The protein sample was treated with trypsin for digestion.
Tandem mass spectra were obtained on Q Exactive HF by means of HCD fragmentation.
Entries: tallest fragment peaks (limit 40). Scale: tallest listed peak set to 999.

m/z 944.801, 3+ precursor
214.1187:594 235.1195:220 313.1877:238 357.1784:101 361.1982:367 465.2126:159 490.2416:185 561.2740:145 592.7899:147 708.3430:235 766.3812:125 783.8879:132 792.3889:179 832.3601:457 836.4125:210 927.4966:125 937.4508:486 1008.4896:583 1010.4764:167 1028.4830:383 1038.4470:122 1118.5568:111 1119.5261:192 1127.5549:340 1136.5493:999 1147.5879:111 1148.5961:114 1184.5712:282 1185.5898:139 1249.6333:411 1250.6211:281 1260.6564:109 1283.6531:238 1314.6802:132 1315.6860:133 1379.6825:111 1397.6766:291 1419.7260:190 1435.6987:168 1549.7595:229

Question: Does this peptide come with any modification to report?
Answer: The answer is no.

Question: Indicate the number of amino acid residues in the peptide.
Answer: Residues: 24.

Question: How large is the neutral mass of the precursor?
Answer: From (m/z − 1.00728) × 3 we get 2831.381 Da.

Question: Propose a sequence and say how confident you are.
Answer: HPAYAEYPVVGVNWIQATQFAEWR (confidence 0.99)

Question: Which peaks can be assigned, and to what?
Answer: 214.1187 (int. VN), 235.1195 (b2), 313.1877 (int. IQA), 361.1982 (y2), 465.2126 (b8 2+), 490.2416 (y3), 561.2740 (y4), 592.7899 (b11 2+), 708.3430 (y5), 766.3812 (y12-H2O 2+), 792.3889 (b14 2+), 832.3601 (b7), 836.4125 (y6), 937.4508 (y7), 1008.4896 (y8), 1010.4764 (b9-H2O), 1028.4830 (b9), 1118.5568 (y9-H2O), 1119.5261 (y9-NH3), 1127.5549 (b10), 1136.5493 (y9), 1184.5712 (b11), 1249.6333 (y10), 1283.6531 (b12), 1379.6825 (b13-H2O), 1397.6766 (b13), 1435.6987 (y11), 1549.7595 (y12)